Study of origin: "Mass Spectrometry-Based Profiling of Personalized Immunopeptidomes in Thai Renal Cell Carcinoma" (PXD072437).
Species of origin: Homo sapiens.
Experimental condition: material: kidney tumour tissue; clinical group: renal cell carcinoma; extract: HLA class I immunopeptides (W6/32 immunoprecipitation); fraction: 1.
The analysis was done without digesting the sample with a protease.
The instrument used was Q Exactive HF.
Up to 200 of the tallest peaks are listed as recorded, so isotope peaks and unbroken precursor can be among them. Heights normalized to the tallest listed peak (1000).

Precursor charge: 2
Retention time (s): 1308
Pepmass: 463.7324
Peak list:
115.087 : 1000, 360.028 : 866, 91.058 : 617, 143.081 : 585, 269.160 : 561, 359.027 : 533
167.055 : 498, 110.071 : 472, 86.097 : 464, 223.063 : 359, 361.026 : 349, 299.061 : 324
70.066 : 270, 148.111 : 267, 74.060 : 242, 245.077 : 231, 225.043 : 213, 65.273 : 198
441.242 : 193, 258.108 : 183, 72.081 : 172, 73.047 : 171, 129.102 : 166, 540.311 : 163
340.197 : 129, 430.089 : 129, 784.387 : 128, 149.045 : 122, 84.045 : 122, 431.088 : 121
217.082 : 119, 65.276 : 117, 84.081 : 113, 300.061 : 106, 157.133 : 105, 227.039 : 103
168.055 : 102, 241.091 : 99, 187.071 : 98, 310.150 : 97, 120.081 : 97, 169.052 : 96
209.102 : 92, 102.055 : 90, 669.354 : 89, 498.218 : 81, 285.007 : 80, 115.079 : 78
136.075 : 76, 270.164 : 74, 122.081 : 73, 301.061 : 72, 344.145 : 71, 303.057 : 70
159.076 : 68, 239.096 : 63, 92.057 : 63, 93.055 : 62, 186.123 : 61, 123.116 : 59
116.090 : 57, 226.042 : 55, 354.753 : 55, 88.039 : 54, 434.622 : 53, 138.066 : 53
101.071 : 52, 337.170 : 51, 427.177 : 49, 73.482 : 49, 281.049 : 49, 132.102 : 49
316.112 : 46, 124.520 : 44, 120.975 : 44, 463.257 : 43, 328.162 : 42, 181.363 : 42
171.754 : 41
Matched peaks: 132.102 = y_1 +L; 269.160 = y_2 +H; 340.197 = y_3 +A; 441.242 = y_4 +T; 540.311 = y_5 +V; 669.354 = y_6 +E; 784.387 = y_7 +D; 143.081 = b_2 +AA; 258.108 = b_3 +D; 115.087 = a_2; 310.150 = internal TAH; 316.112 = internal ADE; 344.145 = internal DEV; 72.081 = imm. V; 74.060 = imm. T; 84.045 = imm. E-H2O; 86.097 = imm. L/I; 88.039 = imm. D; 102.055 = imm. E; 110.071 = imm. H; 116.090 = a_2 13C; 270.164 = y_2 13C
Match: AADEVTAHL, 99%
Theoretical neutral mass: 925.4505 Da
Intensity explained: 38%
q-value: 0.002
From protein: Nuclear respiratory factor 1 (NRF1, Q16656)
Protein's organism: Homo sapiens
Neutral mass: 925.450 Da